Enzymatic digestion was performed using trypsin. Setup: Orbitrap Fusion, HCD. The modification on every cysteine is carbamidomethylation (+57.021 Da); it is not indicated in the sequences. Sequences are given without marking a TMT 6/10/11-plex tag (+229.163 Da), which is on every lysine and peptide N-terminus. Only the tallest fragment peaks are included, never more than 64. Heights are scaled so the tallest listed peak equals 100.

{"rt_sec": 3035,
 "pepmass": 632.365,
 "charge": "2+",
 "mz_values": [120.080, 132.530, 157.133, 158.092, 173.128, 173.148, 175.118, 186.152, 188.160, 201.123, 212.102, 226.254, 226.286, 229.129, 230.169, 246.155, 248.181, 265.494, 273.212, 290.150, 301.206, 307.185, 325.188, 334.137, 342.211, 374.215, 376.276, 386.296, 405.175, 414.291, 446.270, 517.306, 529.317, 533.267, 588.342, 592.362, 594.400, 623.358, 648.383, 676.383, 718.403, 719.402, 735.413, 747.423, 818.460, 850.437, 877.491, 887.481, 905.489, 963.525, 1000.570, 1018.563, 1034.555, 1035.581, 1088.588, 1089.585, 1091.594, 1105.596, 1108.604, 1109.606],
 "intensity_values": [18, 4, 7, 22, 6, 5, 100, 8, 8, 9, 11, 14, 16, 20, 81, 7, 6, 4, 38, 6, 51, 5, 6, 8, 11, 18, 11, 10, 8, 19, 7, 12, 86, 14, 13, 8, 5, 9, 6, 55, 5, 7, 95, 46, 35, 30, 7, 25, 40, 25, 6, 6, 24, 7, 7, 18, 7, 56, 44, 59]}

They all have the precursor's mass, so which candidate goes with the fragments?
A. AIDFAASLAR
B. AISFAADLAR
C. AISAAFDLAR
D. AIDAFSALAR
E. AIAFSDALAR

Chosen: A (AIDFAASLAR). b and y ion matches: 16 for A, 9 for B, 8 for C, 12 for D and 8 for E.

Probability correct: 0.99
Matched peaks: 175.118 -> y1, 735.413 -> y7, 529.317 -> b3, 230.169 -> intact tag, 676.383 -> b4, 301.206 -> b1, 747.423 -> b5, 905.489 -> b7, 273.212 -> a1, 818.460 -> b6, 850.437 -> y8, 887.481 -> b7-18, 963.525 -> y9, 158.092 -> y1-17, 229.129 -> y2-17, 414.291 -> b2, 120.080 -> imm F, 588.342 -> y6, 517.306 -> y5, 342.211 -> y3-17, 386.296 -> a2, 623.358 -> prec-18(2+), 201.123 -> int(SL), 405.175 -> int(DFAA), 334.137 -> int(DFA), 877.491 -> a7, 246.155 -> y2, 446.270 -> y4, 173.128 -> int(SL-28), 1018.563 -> b8, 290.150 -> int(FAA), 1000.570 -> b8-18